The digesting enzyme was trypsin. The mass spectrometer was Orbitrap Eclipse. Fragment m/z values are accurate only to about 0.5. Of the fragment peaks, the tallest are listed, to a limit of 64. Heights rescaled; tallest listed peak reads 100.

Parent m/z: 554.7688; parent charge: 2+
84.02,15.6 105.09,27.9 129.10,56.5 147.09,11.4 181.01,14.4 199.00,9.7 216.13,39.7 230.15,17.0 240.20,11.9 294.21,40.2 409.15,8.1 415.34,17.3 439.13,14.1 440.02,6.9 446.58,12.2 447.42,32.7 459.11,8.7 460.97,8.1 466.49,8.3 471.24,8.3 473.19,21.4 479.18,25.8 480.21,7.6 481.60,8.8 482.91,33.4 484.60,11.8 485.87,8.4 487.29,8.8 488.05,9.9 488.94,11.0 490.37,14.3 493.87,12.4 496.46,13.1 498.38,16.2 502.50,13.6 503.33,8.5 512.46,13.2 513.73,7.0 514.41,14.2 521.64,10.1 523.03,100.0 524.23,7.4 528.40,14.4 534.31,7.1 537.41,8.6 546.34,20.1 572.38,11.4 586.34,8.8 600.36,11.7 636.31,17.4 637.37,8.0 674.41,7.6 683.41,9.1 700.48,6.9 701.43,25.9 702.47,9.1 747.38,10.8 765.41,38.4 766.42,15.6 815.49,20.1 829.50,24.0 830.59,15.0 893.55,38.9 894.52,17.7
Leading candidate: SQKEINDM(ox)K
Confidence: 99%
Matched intensity: 37%
Cleavages seen: 7 of 8
Observed mass: 1107.523 Da
Order not shown by the fragments: S1-Q2
Fragment ions:
* 129.10 = y1-H2O
* 147.09 = y1
* 216.13 = b2
* 294.21 = y2
* 409.15 = y3
* 447.42 = y7^2
* 473.19 = b4
* 586.34 = b5
* 636.31 = y5
* 637.37 = y5 isotope
* 683.41 = b6-NH3
* 700.48 = b6
* 747.38 = y6-H2O
* 765.41 = y6
* 766.42 = y6 isotope
* 815.49 = b7
* 893.55 = y7
* 894.52 = y7 isotope